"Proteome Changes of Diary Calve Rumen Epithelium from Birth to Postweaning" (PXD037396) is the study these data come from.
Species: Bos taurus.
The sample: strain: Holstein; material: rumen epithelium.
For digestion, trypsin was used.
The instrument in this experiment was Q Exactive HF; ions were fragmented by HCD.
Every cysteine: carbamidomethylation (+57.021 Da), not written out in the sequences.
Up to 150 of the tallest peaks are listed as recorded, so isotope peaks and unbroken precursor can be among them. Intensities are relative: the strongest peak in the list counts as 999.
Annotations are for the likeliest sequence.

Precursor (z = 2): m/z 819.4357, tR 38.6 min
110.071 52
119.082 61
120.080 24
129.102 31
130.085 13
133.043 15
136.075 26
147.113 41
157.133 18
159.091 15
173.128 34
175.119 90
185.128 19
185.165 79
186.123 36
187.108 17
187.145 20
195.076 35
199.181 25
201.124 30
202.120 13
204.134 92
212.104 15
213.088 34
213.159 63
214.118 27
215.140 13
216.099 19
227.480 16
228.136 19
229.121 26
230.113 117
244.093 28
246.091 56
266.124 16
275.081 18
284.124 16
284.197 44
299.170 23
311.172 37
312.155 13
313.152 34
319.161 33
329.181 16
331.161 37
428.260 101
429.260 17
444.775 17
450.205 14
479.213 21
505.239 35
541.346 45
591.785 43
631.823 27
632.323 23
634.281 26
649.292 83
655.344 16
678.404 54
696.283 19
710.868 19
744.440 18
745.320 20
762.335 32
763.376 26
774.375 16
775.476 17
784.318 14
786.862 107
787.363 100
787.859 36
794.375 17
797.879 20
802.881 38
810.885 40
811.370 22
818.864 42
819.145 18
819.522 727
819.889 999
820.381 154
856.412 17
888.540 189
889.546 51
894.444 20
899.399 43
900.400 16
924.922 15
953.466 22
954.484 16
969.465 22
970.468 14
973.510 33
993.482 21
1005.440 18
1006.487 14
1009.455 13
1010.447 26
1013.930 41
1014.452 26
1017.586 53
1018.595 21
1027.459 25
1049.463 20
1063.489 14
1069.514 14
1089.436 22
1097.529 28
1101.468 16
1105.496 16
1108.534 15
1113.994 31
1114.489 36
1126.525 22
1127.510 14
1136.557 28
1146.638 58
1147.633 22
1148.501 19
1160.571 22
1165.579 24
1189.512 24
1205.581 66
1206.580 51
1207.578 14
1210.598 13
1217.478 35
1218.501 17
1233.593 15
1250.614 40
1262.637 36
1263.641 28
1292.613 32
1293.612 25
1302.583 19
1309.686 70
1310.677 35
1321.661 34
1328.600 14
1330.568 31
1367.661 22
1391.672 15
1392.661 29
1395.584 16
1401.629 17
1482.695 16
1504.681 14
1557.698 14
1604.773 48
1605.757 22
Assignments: [(888.540, "y8"), (428.260, "y4"), (175.119, "y1"), (1309.686, "y11"), (1146.638, "y10"), (678.404, "y6"), (1017.586, "y9"), (110.071, "immonium H"), (889.546, "y8 isotope"), (541.346, "y5"), (311.172, "b3-18"), (173.128, "a2"), (201.124, "b2"), (1097.529, "b9"), (136.075, "immonium Y"), (1147.633, "y10 isotope"), (1018.595, "y9 isotope"), (710.868, "y12-17^2+"), (429.260, "y4 isotope"), (444.775, "y8^2+"), (329.181, "b3"), (655.344, "y11^2+"), (1210.598, "b10"), (312.155, "b3-17")]
Ranking: {"LSQYEEPIHLPGVR": "99%"}
Calculated monoisotopic mass: 1636.8573 Da | Precursor mass error: -0.3 ppm | Cleavages seen: 9 of 13 | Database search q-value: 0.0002 | Protein: Propionyl-CoA carboxylase alpha chain, mitochondrial (PCCA, A0A3Q1LYL5) | Protein positions: 417-430 | Protein's organism: Bos taurus | Neutral mass: 1636.857 Da
Likely interfering peptide: VIAINVEDPDAANYNDINDVKR, 3+, precursor 820.08. Ions: b2 213.159, b3 284.197, y6 744.440, y8 973.510, y10 1250.614, y14 1604.773